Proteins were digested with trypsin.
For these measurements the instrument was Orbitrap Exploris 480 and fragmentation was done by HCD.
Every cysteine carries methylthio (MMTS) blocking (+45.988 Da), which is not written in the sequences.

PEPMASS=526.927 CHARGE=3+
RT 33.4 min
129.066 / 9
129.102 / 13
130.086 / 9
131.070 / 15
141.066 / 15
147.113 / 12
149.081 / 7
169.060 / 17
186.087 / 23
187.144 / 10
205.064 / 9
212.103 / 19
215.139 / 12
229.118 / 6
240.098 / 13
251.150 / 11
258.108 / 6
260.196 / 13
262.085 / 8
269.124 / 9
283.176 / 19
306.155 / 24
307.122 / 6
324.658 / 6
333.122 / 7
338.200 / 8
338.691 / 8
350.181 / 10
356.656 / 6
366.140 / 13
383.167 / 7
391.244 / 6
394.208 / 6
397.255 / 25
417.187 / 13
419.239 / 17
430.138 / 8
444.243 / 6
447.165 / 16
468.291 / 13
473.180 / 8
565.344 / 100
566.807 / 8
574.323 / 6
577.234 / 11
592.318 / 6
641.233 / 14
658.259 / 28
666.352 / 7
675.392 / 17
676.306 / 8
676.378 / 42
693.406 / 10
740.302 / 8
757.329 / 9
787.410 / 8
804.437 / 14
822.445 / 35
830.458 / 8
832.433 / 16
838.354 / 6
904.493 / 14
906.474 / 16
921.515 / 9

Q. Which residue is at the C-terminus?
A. K, lysine.

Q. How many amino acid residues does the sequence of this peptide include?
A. 15 residues in total.

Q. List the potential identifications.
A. ANM(+15.99)GGPNVEQPAHLK, 99%

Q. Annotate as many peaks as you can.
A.
y1-H2O	129.102
y1-NH3	130.086
y1	147.113
b2-NH3	169.060
b2	186.087
M(+15.99)G internal	205.064
PN internal	212.103
VE internal	229.118
EQ-H2O internal	240.098
HL internal	251.150
EQ internal	258.108
y2	260.196
NM(+15.99) internal	262.085
b3-CH4SO	269.124
y5 2+	283.176
PAH internal	306.155
b3	333.122
y6-NH3 2+	338.691
b5-CH4SO	383.167
y3	397.255
PAHL internal	419.239
b5-NH3	430.138
b5	447.165
y4	468.291
y5	565.344
y10 2+	566.807
b7-NH3	641.233
b7	658.259
y6-NH3	676.378
y6	693.406
b8-NH3	740.302
b8	757.329
y7-H2O	804.437
y7	822.445
y8-NH3	904.493
y8	921.515

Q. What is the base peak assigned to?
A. The m/z 565.344 peak is y5, meaning the last 5 residues (PAHLK), charge 1+.

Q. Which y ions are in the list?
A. y1, y2, y3, y4, y5, y6, y7, y8 and y10.

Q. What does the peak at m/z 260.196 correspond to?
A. Ion: y2. m/z: 260.196. Corresponds to the last 2 residues (LK), charge 1+.